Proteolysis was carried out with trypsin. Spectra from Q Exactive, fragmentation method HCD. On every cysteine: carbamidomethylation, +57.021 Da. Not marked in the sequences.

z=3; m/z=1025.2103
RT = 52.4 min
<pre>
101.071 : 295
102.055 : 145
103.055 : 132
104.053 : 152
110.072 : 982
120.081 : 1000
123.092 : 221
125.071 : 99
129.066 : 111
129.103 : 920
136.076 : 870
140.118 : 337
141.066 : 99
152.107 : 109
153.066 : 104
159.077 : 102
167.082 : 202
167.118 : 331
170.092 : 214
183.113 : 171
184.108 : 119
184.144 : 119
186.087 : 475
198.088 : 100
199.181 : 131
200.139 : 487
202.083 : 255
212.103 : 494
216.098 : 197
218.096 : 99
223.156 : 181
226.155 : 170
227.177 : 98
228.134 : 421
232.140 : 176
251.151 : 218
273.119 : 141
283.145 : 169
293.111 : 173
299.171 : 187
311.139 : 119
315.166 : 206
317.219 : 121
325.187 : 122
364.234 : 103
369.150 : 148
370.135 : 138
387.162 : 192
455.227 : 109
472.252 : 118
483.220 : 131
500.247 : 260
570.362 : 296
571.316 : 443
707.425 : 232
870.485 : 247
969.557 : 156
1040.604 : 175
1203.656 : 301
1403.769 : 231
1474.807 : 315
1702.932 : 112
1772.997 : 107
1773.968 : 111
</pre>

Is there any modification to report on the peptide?
No, none to report.

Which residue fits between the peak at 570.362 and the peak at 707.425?
A residue mass of 137.059, that of histidine (H), matches the observed gap of 137.063.

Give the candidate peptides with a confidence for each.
{"ANSNICTSQVLLANIASLYAVYHGPVGLK": "99%"}

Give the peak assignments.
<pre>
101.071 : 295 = Imm-Q
102.055 : 145 = none
103.055 : 132 = none
104.053 : 152 = none
110.072 : 982 = Imm-H
120.081 : 1000 = none
123.092 : 221 = none
125.071 : 99 = none
129.066 : 111 = none
129.103 : 920 = y1-H2O
136.076 : 870 = Imm-Y
140.118 : 337 = none
141.066 : 99 = none
152.107 : 109 = none
153.066 : 104 = none
159.077 : 102 = none
167.082 : 202 = none
167.118 : 331 = none
170.092 : 214 = none
183.113 : 171 = none
184.108 : 119 = none
184.144 : 119 = none
186.087 : 475 = b2
198.088 : 100 = none
199.181 : 131 = none
200.139 : 487 = none
202.083 : 255 = none
212.103 : 494 = none
216.098 : 197 = none
218.096 : 99 = none
223.156 : 181 = none
226.155 : 170 = none
227.177 : 98 = none
228.134 : 421 = none
232.140 : 176 = none
251.151 : 218 = none
273.119 : 141 = b3
283.145 : 169 = none
293.111 : 173 = none
299.171 : 187 = internal-LAN
311.139 : 119 = none
315.166 : 206 = internal-SNI
317.219 : 121 = y3
325.187 : 122 = none
364.234 : 103 = none
369.150 : 148 = b4-H2O
370.135 : 138 = b4-NH3
387.162 : 192 = b4
455.227 : 109 = none
472.252 : 118 = a5
483.220 : 131 = b5-NH3
500.247 : 260 = b5
570.362 : 296 = y6
571.316 : 443 = none
707.425 : 232 = y7
870.485 : 247 = y8
969.557 : 156 = y9
1040.604 : 175 = none
1203.656 : 301 = y11
1403.769 : 231 = y13
1474.807 : 315 = y14
1702.932 : 112 = none
1772.997 : 107 = none
1773.968 : 111 = none
</pre>